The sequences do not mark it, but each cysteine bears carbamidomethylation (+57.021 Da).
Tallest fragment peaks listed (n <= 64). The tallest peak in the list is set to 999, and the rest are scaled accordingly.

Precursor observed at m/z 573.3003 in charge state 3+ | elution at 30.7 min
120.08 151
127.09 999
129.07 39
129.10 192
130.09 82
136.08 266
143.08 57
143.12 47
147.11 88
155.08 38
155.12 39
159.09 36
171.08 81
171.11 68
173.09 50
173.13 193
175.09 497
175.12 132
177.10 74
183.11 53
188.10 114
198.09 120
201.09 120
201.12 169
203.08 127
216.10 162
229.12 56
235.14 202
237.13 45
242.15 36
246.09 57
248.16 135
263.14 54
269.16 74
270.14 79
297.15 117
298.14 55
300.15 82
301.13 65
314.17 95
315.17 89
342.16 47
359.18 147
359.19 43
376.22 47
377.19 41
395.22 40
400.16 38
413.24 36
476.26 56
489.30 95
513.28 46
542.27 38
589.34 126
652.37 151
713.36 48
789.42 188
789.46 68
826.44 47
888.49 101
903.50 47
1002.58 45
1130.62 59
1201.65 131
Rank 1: AMNTVAELVHYLQTK
Est. probability: 0.99
PTMs: none | Elemental formula: C76H124N20O23S | Precursor mass error: -4.5 ppm | Bonds covered: 10 of 14 | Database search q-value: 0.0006 | Measured neutral mass: 1716.879 Da | Stretches of unproven order: A1-M2, N3-V5, E7-L8
Peak assignments:
175.09  a2
136.08  immonium Y
129.10  y1-H2O
789.42  y6
652.37  y5
248.16  y2
1201.65  y10
203.08  b2
297.15  NTV-H2O internal
888.49  y7
314.17  AEL internal
489.30  y4
315.17  NTV internal
147.11  y1
300.15  VAE internal
130.09  y1-NH3
1130.62  y9
376.22  y3
513.28  LVHY internal
359.19  y3-NH3
395.22  y6(2+)
400.16  b4-H2O
542.27  HYLQ internal
413.24  VAEL internal

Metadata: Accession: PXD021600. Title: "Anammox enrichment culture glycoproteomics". Organisms in this study: Candidatus Kuenenia stuttgartensis and Candidatus Brocadia sapporoensis. Proteolysis was carried out with trypsin. Acquisition details: instrument Q Exactive, fragmentation HCD.